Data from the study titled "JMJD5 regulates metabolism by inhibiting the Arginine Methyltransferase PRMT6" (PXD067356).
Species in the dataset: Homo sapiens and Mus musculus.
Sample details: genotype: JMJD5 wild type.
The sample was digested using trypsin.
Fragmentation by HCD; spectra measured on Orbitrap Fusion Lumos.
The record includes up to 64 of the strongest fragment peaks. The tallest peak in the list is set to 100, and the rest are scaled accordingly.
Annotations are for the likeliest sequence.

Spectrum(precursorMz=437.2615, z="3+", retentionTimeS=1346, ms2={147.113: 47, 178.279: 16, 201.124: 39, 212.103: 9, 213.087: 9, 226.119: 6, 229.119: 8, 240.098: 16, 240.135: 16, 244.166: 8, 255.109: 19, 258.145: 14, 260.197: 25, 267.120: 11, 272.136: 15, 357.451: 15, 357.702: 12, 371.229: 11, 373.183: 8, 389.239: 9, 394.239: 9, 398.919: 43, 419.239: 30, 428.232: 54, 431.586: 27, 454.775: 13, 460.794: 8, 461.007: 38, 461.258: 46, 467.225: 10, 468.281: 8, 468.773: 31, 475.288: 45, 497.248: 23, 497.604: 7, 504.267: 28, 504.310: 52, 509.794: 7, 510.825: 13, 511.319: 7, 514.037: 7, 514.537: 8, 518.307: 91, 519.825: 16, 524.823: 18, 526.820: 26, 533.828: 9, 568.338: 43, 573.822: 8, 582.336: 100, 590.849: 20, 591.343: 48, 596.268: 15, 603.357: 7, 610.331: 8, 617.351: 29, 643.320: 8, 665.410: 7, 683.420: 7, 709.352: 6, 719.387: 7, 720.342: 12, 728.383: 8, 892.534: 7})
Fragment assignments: 147.113 (y1 +K), 519.825 (y9 2+), 398.919 (y10 3+ +R), 272.136 (b2 +DR), 497.248 (b4 +PQ), 610.331 (b5 +I), 419.239 (b7 2+ +AR), 468.773 (b8 2+ +V), 518.307 (b9 2+ +V), 582.336 (b10 2+ +Q), 258.145 (y2-NH3), 683.420 (y6-NH3), 255.109 (b2-NH3), 509.794 (b9-NH3 2+), 573.822 (b10-NH3 2+), 431.586 (prec-NH3 3+), 665.410 (internal-PQIARV)
Top candidate: DRPQIARVVQK
Assignment confidence: 99%
Mods: none
Elemental formula: C56H100N20O16
Calculated monoisotopic mass: 1308.7626 Da
Matched intensity: 37%
Cleavages seen: 8 of 10
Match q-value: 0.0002
Measured neutral mass: 1308.763 Da